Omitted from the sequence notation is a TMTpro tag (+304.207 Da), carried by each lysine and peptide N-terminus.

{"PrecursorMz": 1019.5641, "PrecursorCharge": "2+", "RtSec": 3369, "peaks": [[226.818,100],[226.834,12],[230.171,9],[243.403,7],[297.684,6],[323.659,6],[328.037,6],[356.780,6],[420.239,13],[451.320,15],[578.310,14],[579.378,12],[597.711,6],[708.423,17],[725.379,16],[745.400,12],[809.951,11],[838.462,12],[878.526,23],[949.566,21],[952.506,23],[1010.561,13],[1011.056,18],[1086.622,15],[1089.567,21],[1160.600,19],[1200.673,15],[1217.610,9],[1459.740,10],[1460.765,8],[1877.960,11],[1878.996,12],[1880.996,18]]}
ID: DGTFINHAGLEQK 99%
Theoretical neutral mass: 2037.1140 Da
Cleavages seen: 11 of 12
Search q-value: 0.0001
Measured neutral mass: 2037.114 Da
What each peak is: 420.239 (b1) | 451.320 (y1) | 578.310 (b3) | 579.378 (y2) | 708.423 (y3) | 725.379 (b4) | 809.951 (y12++) | 838.462 (b5) | 878.526 (y5) | 949.566 (y6) | 952.506 (b6) | 1010.561 (precursor-H2O++) | 1011.056 (precursor-NH3++) | 1086.622 (y7) | 1089.567 (b7) | 1160.600 (b8) | 1200.673 (y8) | 1217.610 (b9) | 1459.740 (b11)

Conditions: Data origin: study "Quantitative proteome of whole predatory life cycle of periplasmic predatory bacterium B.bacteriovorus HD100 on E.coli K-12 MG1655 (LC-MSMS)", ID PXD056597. The sample analysed here came from Bdellovibrio bacteriovorus HD100. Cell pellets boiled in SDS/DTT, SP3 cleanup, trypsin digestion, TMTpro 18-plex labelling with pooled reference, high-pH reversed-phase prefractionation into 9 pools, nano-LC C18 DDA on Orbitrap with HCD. Conditions of this sample: strain: HD100 and K-12 MG1655; material: cell pellet; genotype: wild type; medium: Ca/HEPES buffer. The proteins had been digested by trypsin. Instrument | Orbitrap Fusion Lumos.